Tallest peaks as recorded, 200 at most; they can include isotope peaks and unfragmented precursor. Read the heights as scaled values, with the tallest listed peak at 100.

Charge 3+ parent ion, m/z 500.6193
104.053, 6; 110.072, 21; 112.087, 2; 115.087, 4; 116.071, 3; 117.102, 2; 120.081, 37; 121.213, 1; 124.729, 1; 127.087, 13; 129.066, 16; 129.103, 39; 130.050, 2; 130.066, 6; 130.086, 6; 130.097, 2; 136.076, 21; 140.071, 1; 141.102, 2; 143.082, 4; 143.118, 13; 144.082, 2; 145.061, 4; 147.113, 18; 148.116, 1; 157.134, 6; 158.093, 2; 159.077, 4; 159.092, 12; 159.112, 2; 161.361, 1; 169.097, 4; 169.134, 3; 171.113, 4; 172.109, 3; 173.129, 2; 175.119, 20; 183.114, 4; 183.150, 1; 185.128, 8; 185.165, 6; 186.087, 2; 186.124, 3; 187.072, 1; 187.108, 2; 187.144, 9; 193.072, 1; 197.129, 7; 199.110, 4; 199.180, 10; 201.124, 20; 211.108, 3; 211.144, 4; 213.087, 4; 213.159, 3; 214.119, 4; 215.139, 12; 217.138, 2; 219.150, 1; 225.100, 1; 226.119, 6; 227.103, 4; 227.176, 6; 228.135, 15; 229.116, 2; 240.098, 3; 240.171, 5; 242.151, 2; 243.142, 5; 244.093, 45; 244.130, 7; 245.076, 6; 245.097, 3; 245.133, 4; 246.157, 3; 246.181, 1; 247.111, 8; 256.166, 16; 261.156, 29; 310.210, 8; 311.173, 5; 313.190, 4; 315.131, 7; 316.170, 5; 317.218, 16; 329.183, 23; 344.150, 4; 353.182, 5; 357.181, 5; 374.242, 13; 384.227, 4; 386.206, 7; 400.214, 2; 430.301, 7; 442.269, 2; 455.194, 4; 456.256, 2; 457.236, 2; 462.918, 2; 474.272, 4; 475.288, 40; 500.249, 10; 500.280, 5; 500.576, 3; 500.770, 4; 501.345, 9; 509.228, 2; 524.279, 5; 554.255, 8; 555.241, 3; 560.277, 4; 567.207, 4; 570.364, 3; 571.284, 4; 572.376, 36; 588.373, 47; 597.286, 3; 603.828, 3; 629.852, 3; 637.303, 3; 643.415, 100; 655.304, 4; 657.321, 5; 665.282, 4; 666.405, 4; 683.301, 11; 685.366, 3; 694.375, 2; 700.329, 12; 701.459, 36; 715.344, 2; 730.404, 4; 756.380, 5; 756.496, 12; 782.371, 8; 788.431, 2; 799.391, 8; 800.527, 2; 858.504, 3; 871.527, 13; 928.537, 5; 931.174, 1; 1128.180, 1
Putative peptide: VQGK(carb)DEVILTLNK - 90%
Mods: carbamylation on K4 | Calculated monoisotopic mass: 1498.8355 Da | Precursor error: +0.4 ppm | From protein: DNA-directed RNA polymerase subunit alpha (rpoA, A0A094ZRS5) | Taxon: Enterobacter cloacae | Observed mass: 1498.836 Da
Peak assignments: 588.373 = y5; 475.288 = y4; 129.103 = y1-H2O; 701.459 = y6; 261.156 = y2; 329.183 = TLN internal; 147.113 = y1; 228.135 = b2; 374.242 = y3; 700.329 = b6; 683.301 = b6-NH3; 782.371 = b7-NH3; 554.255 = b5-NH3; 799.391 = b7; 244.130 = y2-NH3; 130.086 = y1-NH3; 311.173 = TLN-H2O internal; 571.284 = b5; 570.364 = y5-H2O; 211.108 = b2-NH3; 456.256 = b4; 800.527 = y7; 442.269 = LTLN internal; 148.116 = y1 M+1

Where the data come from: Source organism: Enterobacter cloacae. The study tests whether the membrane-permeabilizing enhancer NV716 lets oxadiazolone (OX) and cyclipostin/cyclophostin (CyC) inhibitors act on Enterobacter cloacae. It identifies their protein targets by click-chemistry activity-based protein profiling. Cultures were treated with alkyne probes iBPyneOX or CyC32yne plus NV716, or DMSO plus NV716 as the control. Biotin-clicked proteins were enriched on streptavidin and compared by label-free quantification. Conditions of this sample: strain: ATCC 23355; material: cell lysate; extract: streptavidin enrichment of click-labelled proteins. Digestion was done with trypsin. MS/MS acquired on Q Exactive Plus. Multiply charged fragments may be listed at their singly charged m/z, since the data were charge-deconvoluted.